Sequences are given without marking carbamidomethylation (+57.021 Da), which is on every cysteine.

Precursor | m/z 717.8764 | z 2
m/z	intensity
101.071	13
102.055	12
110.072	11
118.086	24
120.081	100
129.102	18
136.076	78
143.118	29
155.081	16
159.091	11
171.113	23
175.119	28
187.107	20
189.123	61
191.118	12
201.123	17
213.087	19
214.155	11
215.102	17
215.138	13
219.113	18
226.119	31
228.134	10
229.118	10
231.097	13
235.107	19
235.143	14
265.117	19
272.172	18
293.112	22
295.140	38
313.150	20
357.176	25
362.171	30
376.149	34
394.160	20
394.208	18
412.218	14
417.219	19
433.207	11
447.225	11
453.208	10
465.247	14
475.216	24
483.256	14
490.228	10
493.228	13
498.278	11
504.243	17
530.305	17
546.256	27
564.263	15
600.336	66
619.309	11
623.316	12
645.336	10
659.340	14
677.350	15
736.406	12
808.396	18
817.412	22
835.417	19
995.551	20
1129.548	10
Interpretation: ETYVALGTPGASVAV (secure)
Mods: none
Monoisotopic mass: 1433.7402 Da
Mass error: -1.4 ppm
Backbone bonds with an ion: 8 of 14
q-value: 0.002
Interpreted peaks: {"118.09": "y1", "189.12": "y2", "600.34": "y7", "231.10": "b2", "394.16": "b3", "493.23": "b4", "564.26": "b5", "677.35": "b6", "835.42": "b8", "171.11": "y2-H2O", "213.09": "b2-H2O", "376.15": "b3-H2O", "475.22": "b4-H2O", "546.26": "b5-H2O", "659.34": "b6-H2O", "817.41": "b8-H2O", "1129.55": "b12-H2O", "102.06": "a1", "226.12": "int PGA", "313.15": "int GTPG", "412.22": "int PGASV", "483.26": "int PGASVA", "136.08": "Y immonium"}

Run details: Source species: Phormidium sp. OSCR. Sample conditions: material: cell pellet; treatment: 13C-bicarbonate (2% 13C); setting: stirred photobioreactor, 16:8 h light:dark. Cleaved with trypsin. These are HCD spectra acquired on Q Exactive.